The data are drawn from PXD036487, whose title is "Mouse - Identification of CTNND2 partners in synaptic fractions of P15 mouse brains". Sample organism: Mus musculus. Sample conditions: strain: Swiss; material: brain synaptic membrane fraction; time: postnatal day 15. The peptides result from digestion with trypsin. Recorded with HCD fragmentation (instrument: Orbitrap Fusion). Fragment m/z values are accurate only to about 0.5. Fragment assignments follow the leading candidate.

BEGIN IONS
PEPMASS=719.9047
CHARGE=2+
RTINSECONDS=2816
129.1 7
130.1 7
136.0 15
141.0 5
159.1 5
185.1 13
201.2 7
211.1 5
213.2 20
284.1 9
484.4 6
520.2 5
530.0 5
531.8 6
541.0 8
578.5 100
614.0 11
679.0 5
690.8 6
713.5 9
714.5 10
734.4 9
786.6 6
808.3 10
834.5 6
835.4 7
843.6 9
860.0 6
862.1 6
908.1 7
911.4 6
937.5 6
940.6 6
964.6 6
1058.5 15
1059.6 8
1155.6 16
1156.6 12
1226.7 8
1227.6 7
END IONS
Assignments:
| m/z | ion |
|---|---|
| 185.1 | a(2) |
| 213.2 | b(2) |
| 284.1 | b(3) |
| 530.0 | y(11)^2 |
| 531.8 | b(11)^2 |
| 578.5 | y(12)^2 |
| 614.0 | y(13)^2 |
| 835.4 | b(9) |
| 1058.5 | y(11) |
| 1059.6 | y(11) isotope |
| 1155.6 | y(12) |
| 1156.6 | y(12) isotope |
| 1226.7 | y(13) |
| 1227.6 | y(13) isotope |
Leading candidate: IVAPPGGRSNITSLG [fairly confident]
Modifications: none
Calculated monoisotopic mass: 1437.7940 Da
Error: +0.6 ppm
Matched intensity: 57%
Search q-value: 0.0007
Source protein: Dihydropyrimidinase-related protein 1 (Crmp1, P97427)